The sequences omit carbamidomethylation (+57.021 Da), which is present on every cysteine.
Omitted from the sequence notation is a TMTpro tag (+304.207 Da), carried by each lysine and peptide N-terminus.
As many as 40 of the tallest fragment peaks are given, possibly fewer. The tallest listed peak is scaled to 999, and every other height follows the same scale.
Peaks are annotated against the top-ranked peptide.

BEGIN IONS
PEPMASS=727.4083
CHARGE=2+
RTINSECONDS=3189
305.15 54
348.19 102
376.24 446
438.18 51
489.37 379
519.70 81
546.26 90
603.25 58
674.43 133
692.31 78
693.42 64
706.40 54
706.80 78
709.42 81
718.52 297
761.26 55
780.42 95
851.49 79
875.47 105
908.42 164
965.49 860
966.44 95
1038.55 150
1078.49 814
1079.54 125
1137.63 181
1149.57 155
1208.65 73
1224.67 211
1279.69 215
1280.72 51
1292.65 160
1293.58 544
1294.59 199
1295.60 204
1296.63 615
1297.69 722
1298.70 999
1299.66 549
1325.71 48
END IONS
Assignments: 348.19 a(1)+ | 376.24 b(1)+ | 489.37 b(2)+ | 546.26 b(3)+ | 603.25 b(4)+ | 674.43 b(5)+ | 718.52 p-H2O++ | 780.42 y(8)+ | 851.49 y(9)+ | 875.47 b(8)+ | 908.42 y(10)+ | 965.49 y(11)+ | 966.44 y(11)+ 13C | 1038.55 b(9)+ | 1078.49 y(12)+ | 1079.54 y(12)+ 13C | 1137.63 b(10)+ | 1208.65 b(11)+ | 1279.69 b(12)+ | 1280.72 b(12)+ 13C
Possible identities:
1. ALGGASGGYVAAR 99%
Chemical formula: C57[13C]7H105N17[15N]2O19
Calculated monoisotopic mass: 1452.8010 Da
Error: +0.7 ppm
Bonds covered: 10 of 12
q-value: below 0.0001
Neutral mass: 1452.802 Da

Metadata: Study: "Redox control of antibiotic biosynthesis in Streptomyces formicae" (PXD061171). The origin of the sample is Streptomyces formicae. The study examines how the formicamycin biosynthetic gene cluster in Streptomyces formicae is regulated by its pathway-specific regulators, including the redox-sensitive MarR-family repressor ForJ. Whole-cell proteomics compared wild type with a forJ deletion mutant grown on solid medium, using TMT16plex multiplexing with high-pH reversed-phase fractionation. Sample conditions: material: whole-cell biomass; medium: SFM agar; time: 5 days growth. The protease used was trypsin. Acquisition details: instrument Orbitrap Eclipse, fragmentation CID. The fragment scans are low resolution (about ±0.5 m/z).